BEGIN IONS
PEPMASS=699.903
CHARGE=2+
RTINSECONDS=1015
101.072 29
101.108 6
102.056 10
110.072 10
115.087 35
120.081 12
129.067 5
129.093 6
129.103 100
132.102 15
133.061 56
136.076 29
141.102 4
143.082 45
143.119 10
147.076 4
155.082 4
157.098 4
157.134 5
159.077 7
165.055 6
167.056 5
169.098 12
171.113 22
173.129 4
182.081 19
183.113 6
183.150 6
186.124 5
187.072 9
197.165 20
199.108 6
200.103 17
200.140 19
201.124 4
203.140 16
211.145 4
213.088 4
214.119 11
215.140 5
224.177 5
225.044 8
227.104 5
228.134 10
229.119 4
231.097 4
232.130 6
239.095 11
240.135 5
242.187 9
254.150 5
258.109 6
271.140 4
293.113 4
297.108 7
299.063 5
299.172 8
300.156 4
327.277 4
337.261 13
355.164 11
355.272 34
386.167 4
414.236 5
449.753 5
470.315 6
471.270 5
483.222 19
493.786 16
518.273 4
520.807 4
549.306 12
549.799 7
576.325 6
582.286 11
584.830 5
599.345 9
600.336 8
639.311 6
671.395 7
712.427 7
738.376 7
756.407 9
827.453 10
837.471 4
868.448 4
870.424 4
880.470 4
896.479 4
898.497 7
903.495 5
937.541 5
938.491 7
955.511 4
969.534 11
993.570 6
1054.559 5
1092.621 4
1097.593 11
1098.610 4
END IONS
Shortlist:
1) AAAKKELDAAQVAL, 99%
Formula: C61H107N17O20 | Calculated monoisotopic mass: 1397.7878 Da | Cleavages seen: 11 of 13 | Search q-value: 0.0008 | Protein: Putative dihem cytochrome c (NITMOv2_0741, A0A0K2G990) | Position in protein: 198-211 | Organism: Nitrospira moscoviensis | Residues the ladder does not order: none
Explained peaks:
143.08  b(2)
115.09  a(2)
101.07  imm Q
203.14  y(2)
132.10  y(1)
549.31  b(11)++
1097.59  b(11)
969.53  b(10)
214.12  b(3)
102.06  imm E
827.45  b(8)
599.35  b(6)
299.17  AQV internal
898.50  b(9)
712.43  b(7)
101.11  imm K
258.11  DAA internal
470.32  b(5)
449.75  b(9)++
584.83  y(11)-NH3++
414.24  b(8)++
186.12  a(3)
386.17  DAAQ internal
271.14  AAQ internal
300.16  LDA internal

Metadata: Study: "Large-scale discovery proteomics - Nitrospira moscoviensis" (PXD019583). The biological source of the sample is Nitrospira moscoviensis. Experimental condition: strain: M-1; genome: NZ_CP011801.1; material: cells; medium: NOB mineral salts medium with nitrite; setting: membrane bioreactor, steady state; extract: membrane protein fraction (DDM solubilised). Digestion of the proteins employed chymotrypsin. The measurements were made on Q Exactive.